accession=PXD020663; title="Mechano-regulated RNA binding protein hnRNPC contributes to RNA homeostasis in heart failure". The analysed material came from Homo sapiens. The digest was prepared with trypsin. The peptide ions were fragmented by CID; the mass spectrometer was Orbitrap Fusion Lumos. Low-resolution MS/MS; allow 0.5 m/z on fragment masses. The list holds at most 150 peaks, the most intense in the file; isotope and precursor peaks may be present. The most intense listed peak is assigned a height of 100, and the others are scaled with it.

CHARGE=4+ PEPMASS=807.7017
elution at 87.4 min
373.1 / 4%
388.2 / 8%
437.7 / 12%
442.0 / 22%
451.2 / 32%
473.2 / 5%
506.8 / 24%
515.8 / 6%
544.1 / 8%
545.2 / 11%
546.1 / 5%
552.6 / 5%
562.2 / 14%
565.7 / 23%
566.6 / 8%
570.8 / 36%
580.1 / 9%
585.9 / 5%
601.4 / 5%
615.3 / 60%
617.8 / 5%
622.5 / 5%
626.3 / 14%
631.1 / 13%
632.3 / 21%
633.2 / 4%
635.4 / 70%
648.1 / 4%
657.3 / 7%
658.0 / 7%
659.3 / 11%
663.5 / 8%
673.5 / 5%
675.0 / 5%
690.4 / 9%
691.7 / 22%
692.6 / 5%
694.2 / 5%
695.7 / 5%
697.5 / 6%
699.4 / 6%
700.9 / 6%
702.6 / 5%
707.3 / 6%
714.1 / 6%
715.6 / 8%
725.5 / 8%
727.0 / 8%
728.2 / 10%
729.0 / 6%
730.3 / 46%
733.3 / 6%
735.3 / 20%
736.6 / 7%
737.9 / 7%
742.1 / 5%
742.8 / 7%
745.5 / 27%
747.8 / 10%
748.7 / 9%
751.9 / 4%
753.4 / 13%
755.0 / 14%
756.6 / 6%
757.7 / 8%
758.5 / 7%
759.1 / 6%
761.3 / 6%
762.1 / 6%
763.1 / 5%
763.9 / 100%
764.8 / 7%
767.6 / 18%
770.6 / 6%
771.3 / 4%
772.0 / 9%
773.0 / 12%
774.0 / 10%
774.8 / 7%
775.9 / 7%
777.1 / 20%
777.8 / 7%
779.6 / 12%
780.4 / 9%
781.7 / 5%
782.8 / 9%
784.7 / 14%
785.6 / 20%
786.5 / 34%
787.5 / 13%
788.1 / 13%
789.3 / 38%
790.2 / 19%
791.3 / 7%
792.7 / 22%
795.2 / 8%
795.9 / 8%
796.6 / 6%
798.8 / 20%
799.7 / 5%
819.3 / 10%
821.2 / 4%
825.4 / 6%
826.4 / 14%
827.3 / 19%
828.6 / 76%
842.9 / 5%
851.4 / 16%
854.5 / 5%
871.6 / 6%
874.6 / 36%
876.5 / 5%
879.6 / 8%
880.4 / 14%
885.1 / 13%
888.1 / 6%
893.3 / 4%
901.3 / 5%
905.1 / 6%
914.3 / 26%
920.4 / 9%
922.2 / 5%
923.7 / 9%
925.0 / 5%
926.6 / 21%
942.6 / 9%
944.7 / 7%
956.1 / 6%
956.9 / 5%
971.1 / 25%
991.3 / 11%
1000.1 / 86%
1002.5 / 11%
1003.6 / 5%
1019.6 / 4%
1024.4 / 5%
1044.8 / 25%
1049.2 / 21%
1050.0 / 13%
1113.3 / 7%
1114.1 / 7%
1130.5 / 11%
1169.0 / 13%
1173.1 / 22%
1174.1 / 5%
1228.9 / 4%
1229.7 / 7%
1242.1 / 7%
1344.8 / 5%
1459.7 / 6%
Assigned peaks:
* 451.2 = y_1+ +K(+304.21)
* 506.8 = y_3++ +EK(+304.21)
* 570.8 = y_4++ +Q
* 635.4 = y_5++ +E
* 763.9 = y_8++ +GSL
* 828.6 = y_9++ +E
* 885.1 = y_10++ +L
* 942.6 = y_11++ +D
* 1000.1 = y_12++ +D
* 785.6 = y_15+++ +QQV
* 632.3 = b_2+ +(+304.21)-VK(+100.02)
* 745.5 = b_3+ +L
* 874.6 = b_4+ +E
* 437.7 = b_4++
* 1002.5 = b_5+ +Q
* 1130.5 = b_6+ +Q
* 565.7 = b_6++
* 1229.7 = b_7+ +V
* 1344.8 = b_8+ +D
* 1459.7 = b_9+ +D
* 730.3 = b_9++
* 851.4 = b_11++ +LE
* 923.7 = b_13++ +GS
* 1044.8 = b_15++ +LE
* 1173.1 = b_17++ +QE
* 971.1 = b_14-H2O++
* 615.3 = b_7++ or b_2-NH3+
* 633.2 = b_2+ isotope
* 1003.6 = b_5+ isotope
Potential peptides:
1) (+304.21)-VK(+100.02)LEQQVDDLEGSLEQEK(+304.21)K(+304.21), 0.90
Calculated mass: 3226.7754 Da | Precursor mass error: +0.7 ppm | Explained intensity: 43% | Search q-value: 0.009